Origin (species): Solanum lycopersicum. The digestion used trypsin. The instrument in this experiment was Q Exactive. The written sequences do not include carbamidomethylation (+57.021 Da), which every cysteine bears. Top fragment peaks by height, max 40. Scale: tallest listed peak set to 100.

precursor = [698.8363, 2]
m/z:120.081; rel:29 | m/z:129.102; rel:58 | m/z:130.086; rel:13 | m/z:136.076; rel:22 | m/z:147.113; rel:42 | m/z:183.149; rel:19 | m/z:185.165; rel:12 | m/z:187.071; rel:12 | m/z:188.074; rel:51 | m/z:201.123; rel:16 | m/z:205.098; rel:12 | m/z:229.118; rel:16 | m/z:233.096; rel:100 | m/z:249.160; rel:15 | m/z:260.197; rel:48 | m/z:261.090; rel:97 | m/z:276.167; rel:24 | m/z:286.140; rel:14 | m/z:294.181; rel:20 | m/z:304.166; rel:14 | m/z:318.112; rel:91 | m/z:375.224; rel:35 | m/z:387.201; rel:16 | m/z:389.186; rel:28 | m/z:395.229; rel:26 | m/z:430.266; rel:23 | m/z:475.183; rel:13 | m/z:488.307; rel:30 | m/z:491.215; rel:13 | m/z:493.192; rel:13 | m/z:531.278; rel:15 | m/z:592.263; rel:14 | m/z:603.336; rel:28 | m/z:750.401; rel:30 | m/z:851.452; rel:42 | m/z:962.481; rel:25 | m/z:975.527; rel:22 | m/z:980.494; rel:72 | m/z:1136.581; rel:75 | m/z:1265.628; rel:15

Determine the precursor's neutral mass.
1395.658 Da. Working: subtract the proton mass 1.00728 from the m/z, then multiply by 2.

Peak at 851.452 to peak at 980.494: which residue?
The distance between the peaks is 129.042, which fits the residue mass of glutamate (E), 129.043.

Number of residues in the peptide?
The peptide is 12 residues long.

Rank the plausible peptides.
MEGVETFDIDLK - very high, 99%

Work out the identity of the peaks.
147.113: y1 +K
260.197: y2 +L
375.224: y3 +D
488.307: y4 +I
603.336: y5 +D
750.401: y6 +F
851.452: y7 +T
980.494: y8 +E
1136.581: y10 +GV
1265.628: y11 +E
261.090: b2 +ME
318.112: b3 +G
129.102: y1-H2O
130.086: y1-NH3
962.481: y8-H2O
531.278: y9-H2O 2+
233.096: a2
187.071: internal EG
201.123: internal VE-CO
229.118: internal VE
286.140: internal EGV
491.215: internal FDID
493.192: internal ETFD
120.081: imm F

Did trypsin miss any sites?
Missed sites: 0.

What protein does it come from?
Copper chaperone (LeCCH, Q84KJ2), residues 27 to 38.